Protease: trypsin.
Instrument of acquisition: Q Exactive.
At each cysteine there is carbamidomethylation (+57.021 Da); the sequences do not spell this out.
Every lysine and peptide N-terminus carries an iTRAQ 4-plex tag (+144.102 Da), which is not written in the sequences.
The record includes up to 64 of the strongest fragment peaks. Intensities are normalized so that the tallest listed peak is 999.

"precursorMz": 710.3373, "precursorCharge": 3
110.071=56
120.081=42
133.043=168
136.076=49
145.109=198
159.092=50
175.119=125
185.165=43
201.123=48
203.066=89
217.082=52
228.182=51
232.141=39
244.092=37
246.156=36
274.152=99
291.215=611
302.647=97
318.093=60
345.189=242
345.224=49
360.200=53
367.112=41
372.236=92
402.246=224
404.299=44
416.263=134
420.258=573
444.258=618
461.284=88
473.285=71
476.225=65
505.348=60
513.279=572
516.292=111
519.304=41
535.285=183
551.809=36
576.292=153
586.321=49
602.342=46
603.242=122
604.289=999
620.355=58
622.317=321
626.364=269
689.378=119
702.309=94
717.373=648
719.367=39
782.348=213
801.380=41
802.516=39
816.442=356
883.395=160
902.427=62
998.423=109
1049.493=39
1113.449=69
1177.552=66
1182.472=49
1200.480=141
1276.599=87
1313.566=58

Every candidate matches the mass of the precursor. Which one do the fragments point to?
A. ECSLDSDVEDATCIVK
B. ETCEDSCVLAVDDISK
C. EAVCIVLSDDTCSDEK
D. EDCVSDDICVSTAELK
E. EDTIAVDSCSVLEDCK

Candidate C. b and y ions with a match: 2 for A, 2 for B, 16 for C, 3 for D and 2 for E.

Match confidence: confident, 99%
Identified fragments: 133.043 = imm. C(cam), 145.109 = tag ion, 201.123 = int. LS, 203.066 = int. SD, 217.082 = int. DT, 246.156 = a1, 274.152 = b1, 291.215 = y1, 318.093 = int. SDD, 345.189 = b2, 402.246 = y2-18, 416.263 = a3, 420.258 = y2, 444.258 = b3, 535.285 = y3, 576.292 = a4, 604.289 = b4, 622.317 = y4, 689.378 = a5, 717.373 = b5, 782.348 = y5, 816.442 = b6, 883.395 = y6, 998.423 = y7, 1113.449 = y8, 1182.472 = y9-18, 1200.480 = y9, 1313.566 = y10